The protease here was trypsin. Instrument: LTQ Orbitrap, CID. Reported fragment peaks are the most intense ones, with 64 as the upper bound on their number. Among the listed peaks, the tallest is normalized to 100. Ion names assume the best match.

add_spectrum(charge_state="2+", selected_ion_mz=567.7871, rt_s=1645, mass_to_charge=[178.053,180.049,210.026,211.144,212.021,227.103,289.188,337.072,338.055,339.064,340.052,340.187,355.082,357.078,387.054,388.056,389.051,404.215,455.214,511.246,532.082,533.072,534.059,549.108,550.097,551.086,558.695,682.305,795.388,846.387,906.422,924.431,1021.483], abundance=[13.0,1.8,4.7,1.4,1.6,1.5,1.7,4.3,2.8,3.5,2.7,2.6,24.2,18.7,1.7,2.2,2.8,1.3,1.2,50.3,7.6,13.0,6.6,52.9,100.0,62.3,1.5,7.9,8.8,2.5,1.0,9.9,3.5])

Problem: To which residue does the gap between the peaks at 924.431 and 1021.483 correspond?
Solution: The gap amounts to 97.052; the matching residue is proline (P) at residue mass 97.053.

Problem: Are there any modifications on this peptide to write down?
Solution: No.

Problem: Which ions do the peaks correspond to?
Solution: y3 = 289.188 | y4 = 404.215 | y6 = 682.305 | y7 = 795.388 | y8 = 924.431 | y9 = 1021.483 | y9 2+ = 511.246 | b2 = 211.144 | b3 = 340.187 | b7 = 846.387 | y8-H2O = 906.422 | int PEID = 455.214

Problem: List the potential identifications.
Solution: LPEIDYDAAK, 0.99

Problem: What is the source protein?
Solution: ATP-dependent zinc metalloprotease FtsH (ftsH, A0A0E7WS66), residues 609 to 618 (not unique: other genes encoding it, 1).

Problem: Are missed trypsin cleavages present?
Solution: Missed cleavages: none.